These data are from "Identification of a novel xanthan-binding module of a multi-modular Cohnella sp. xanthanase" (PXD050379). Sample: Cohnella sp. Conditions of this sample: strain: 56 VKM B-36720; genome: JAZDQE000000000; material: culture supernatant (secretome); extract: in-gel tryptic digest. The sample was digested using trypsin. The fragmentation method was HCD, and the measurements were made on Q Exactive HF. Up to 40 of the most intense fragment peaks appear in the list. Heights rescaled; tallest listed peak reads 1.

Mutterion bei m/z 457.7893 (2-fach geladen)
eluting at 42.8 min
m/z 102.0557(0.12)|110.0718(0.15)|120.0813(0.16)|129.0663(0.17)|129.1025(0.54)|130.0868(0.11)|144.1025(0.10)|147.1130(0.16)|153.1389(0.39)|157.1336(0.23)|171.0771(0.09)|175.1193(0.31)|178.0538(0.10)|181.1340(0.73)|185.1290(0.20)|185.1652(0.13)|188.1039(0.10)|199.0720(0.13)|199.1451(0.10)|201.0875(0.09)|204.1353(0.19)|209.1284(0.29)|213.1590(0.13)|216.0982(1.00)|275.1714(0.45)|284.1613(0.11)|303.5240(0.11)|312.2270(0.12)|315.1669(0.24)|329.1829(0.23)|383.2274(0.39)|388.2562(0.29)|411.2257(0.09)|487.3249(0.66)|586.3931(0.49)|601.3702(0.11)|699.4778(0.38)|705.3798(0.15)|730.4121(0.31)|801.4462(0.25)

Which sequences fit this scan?
#1 TNLVVIAGK (confidence 99%)

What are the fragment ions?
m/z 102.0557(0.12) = ?|110.0718(0.15) = ?|120.0813(0.16) = ?|129.0663(0.17) = internal-AG|129.1025(0.54) = y1-H2O|130.0868(0.11) = y1-NH3|144.1025(0.10) = ?|147.1130(0.16) = y1|153.1389(0.39) = ?|157.1336(0.23) = internal-IA-CO|171.0771(0.09) = ?|175.1193(0.31) = ?|178.0538(0.10) = ?|181.1340(0.73) = ?|185.1290(0.20) = internal-IA|185.1652(0.13) = internal-LV-CO|188.1039(0.10) = a2|199.0720(0.13) = b2-NH3|199.1451(0.10) = internal-VV|201.0875(0.09) = ?|204.1353(0.19) = y2|209.1284(0.29) = ?|213.1590(0.13) = internal-LV|216.0982(1.00) = b2|275.1714(0.45) = y3|284.1613(0.11) = ?|303.5240(0.11) = ?|312.2270(0.12) = internal-LVV|315.1669(0.24) = ?|329.1829(0.23) = b3|383.2274(0.39) = ?|388.2562(0.29) = y4|411.2257(0.09) = b4-NH3|487.3249(0.66) = y5|586.3931(0.49) = y6|601.3702(0.11) = ?|699.4778(0.38) = y7|705.3798(0.15) = ?|730.4121(0.31) = ?|801.4462(0.25) = ?

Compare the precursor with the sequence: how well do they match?
The theoretical m/z is 457.7871, which gives an error of +4.8 ppm.

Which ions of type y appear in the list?
y1, y2, y3, y4, y5, y6 and y7.